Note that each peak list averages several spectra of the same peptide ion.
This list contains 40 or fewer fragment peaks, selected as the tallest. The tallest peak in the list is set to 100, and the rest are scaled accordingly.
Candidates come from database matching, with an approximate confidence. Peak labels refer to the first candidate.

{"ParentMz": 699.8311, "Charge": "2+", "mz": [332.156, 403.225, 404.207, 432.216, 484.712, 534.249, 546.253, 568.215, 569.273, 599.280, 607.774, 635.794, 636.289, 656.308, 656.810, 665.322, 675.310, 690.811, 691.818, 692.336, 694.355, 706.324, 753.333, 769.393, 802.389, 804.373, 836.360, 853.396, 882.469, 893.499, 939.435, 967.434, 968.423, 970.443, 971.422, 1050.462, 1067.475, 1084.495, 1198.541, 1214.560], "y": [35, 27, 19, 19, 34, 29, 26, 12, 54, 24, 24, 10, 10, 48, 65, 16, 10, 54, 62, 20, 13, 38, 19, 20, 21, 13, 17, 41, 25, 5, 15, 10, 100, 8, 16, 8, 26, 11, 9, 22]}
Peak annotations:
432.216 → y_3
569.273 → y_4
706.324 → y_5
853.396 → y_6
968.423 → y_7
484.712 → y_7^2
534.249 → y_8^2
1214.560 → y_9
656.308 → y_10^2
332.156 → b_3
546.253 → b_5
967.434 → b_8
1050.462 → y_8-NH3
675.310 → b_6-H2O
939.435 → a_8
690.811 → parent-H2O^2
656.810 → y_10^2+i
Assignment: SPFVDFHHQER (near certain, 99%)
Modified residues: none; Chemical formula: C63H87N19O18; Cleavages seen: 8 of 10

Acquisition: Organism: Zea mays. Fragmentation was done with CID.